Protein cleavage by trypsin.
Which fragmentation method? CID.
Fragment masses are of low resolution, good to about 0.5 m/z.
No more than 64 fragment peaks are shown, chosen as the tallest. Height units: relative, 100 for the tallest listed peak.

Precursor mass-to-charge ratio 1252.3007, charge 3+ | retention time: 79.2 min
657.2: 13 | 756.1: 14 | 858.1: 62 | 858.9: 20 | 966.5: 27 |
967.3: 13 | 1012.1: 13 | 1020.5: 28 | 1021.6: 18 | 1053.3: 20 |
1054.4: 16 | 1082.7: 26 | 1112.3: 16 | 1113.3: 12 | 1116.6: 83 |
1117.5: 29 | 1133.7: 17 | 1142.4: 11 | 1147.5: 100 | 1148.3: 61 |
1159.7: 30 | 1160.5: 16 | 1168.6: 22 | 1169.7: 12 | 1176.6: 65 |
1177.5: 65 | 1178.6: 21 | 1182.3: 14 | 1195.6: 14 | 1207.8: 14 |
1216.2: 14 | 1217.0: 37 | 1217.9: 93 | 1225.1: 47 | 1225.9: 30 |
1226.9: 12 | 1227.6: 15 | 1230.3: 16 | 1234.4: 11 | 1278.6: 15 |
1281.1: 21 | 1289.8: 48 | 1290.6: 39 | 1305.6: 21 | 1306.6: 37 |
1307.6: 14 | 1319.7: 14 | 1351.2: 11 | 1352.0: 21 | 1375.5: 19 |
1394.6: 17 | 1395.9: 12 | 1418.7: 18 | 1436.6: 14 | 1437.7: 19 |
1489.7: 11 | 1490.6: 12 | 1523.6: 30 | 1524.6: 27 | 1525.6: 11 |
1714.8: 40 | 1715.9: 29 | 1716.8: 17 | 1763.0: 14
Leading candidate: VLALYNQHNPGASASPC(+57.02)C(+57.02)VPQALEPLPIVYYVGR selected as M+1 (fairly confident)
Calculated mass: 3752.8807 Da
Intensity explained: 40%
Order not shown by the fragments: V1-N9, P10-A12, S13-A14, P16-V19, P20-Q21, P25-L26, P27-V29, Y30-R34
Peak identities: 657.2 is y5, 966.5 is y8, 1176.6 is y10, 1305.6 is y11, 1489.7 is y13, 1714.8 is y15, 858.1 is y15 2+, 1116.6 is y19 2+, 1159.7 is y20 2+, 1351.2 is y25 2+, 1278.6 is b12, 1436.6 is b14, 1523.6 is b15, 1020.5 is b19 2+, 1168.6 is b22 2+, 1225.1 is b23 2+, 1289.8 is b24 2+, 1394.6 is b26 2+, 1216.2 is b23-H2O 2+, 1418.7 is y12 or b14-H2O, 1524.6 is b15 isotope, 1715.9 is y15 isotope